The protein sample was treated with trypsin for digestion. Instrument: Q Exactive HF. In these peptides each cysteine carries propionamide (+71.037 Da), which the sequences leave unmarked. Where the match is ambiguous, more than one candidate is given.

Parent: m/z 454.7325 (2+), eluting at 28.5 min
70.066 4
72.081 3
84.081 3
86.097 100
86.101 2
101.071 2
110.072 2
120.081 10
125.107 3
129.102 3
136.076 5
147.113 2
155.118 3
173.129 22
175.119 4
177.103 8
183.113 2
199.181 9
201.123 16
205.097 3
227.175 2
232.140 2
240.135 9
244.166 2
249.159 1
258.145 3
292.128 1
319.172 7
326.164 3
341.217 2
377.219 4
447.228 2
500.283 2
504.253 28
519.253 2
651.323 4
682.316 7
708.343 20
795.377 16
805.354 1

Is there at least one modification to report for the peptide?
No reportable modification.

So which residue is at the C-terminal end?
R, that is, arginine.

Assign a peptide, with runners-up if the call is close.
LSGFGQSGR (0.99)

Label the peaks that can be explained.
86.10 [immonium L/I]; 101.07 [immonium Q]; 120.08 [immonium F]; 173.13 [a2]; 175.12 [y1]; 177.10 [internal GF-28]; 183.11 [b2-18]; 201.12 [b2]; 205.10 [internal GF]; 232.14 [y2]; 240.14 [b3-18]; 258.15 [b3]; 292.13 [internal SGF]; 319.17 [y3]; 326.16 [y6^2+]; 447.23 [y4]; 504.25 [y5]; 651.32 [y6]; 708.34 [y7]; 795.38 [y8]